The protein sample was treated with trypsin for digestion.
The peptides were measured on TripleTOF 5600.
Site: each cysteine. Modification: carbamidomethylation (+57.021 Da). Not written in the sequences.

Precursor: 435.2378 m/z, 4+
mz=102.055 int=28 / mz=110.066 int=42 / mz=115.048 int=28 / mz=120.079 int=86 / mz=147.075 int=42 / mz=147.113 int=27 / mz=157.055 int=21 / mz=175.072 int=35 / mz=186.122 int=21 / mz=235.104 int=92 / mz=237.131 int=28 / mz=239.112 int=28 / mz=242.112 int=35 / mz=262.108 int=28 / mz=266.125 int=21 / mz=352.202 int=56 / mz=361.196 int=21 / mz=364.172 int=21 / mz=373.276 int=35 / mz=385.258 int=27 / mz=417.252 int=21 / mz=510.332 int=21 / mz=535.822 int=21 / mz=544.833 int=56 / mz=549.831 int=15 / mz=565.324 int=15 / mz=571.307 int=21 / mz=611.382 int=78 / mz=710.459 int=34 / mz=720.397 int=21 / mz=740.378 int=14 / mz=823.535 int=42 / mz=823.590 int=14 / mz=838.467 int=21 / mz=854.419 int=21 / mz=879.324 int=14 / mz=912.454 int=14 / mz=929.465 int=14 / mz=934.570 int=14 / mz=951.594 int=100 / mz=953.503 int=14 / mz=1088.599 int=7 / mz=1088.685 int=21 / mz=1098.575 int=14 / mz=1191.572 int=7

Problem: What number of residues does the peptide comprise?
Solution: Peptide length = 15 residues.

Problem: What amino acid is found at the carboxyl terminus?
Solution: Lysine (K).

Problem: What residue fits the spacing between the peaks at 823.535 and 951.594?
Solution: It works out to 128.059, which fits glutamine (Q) (residue mass 128.059).

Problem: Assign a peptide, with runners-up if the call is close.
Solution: SSDFNVHQLVTHLLK
Certainty: almost certain, 99%
Lower-ranked matches: -

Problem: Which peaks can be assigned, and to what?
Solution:
m/z 147.113: y1
m/z 373.276: y3
m/z 510.332: y4
m/z 611.382: y5
m/z 710.459: y6
m/z 823.535: y7
m/z 951.594: y8
m/z 544.833: y9++
m/z 175.072: b2
m/z 934.570: y8-NH3
m/z 535.822: y9-H2O++
m/z 147.075: a2
m/z 262.108: a3
m/z 237.131: int. VH
m/z 239.112: int. TH
m/z 266.125: int. HQ
m/z 120.079: Imm-F

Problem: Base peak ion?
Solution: m/z 951.594 is y8: the last 8 residues (QLVTHLLK), charge 1+.

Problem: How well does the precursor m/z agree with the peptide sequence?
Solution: The error is +0.6 ppm, given a calculated m/z of 435.2375.